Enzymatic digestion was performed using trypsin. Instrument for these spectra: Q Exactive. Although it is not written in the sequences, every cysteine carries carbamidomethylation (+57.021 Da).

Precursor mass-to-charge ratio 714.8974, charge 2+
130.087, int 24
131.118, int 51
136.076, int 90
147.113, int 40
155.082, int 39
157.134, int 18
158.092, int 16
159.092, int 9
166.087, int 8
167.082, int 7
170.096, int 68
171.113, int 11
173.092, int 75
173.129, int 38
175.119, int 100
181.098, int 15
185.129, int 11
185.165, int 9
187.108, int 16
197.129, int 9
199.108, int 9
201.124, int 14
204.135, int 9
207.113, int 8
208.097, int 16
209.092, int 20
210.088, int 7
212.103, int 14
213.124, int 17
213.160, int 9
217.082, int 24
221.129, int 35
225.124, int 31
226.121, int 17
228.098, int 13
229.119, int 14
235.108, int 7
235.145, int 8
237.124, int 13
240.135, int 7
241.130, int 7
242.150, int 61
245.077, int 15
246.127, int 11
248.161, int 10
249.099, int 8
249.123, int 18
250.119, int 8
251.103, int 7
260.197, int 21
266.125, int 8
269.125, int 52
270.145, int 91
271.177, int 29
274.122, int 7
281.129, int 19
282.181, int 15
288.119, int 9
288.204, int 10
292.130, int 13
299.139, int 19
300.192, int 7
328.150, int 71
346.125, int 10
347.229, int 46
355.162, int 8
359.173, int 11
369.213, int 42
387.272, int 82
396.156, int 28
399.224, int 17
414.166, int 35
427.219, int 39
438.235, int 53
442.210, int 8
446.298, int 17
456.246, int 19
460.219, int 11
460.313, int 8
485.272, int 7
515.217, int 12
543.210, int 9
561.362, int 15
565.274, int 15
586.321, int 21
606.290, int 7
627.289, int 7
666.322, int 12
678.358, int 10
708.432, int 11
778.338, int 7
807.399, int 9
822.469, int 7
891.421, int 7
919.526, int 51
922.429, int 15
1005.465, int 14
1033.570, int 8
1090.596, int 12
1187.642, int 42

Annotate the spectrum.
147.113 y1 +K; 260.197 y2 +L; 347.229 y3 +S; 460.313 y4 +L; 561.362 y5 +T; 708.432 y6 +F; 822.469 y7 +N; 919.526 y8 +P; 1033.570 y9 +N; 1090.596 y10 +G; 1187.642 y11 +P; 242.150 b2 +IQ; 130.087 y1-17; 225.124 b2-17

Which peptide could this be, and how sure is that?
IQPGNPNFTLSLK
Estimated probability: 99%
Other candidates: none found